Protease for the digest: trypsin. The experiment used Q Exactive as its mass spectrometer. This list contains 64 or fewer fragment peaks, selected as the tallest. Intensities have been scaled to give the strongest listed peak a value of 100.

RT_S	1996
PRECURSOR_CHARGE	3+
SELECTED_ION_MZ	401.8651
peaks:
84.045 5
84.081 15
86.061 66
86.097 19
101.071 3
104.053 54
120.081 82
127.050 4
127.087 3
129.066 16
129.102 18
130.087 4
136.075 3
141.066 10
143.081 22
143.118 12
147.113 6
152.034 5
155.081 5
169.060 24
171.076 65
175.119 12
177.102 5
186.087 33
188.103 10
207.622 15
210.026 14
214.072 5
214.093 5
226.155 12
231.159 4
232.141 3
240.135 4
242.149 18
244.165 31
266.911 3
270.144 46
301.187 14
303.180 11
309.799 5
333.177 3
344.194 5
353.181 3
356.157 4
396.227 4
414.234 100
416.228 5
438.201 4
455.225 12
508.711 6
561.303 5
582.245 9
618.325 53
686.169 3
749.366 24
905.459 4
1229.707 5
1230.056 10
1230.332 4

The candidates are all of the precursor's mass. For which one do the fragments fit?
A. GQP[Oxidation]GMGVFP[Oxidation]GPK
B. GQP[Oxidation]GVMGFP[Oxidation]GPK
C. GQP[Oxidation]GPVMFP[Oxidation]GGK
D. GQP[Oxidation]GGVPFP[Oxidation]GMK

Answer B: GQP[Oxidation]GVMGFP[Oxidation]GPK. b and y ion matches: 9 for A, 12 for B, 4 for C and 4 for D.

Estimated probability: 0.90
What each peak is:
  84.045 immonium Q-NH3
  84.081 immonium K-NH3
  101.071 immonium Q
  104.053 immonium M
  120.081 immonium F
  127.087 internal GP-CO
  129.102 y1-H2O
  130.087 y1-NH3
  143.081 internal P[Oxidation]G-CO
  147.113 y1
  155.081 internal GP
  169.060 b2-NH3
  171.076 internal P[Oxidation]G
  186.087 b2
  207.622 y4++
  226.155 y2-H2O
  244.165 y2
  270.144 internal P[Oxidation]GV
  301.187 y3
  356.157 b4
  396.227 y4-H2O
  414.234 y4
  438.201 b5-NH3
  455.225 b5
  561.303 y5
  618.325 y6
  749.366 y7
  905.459 y9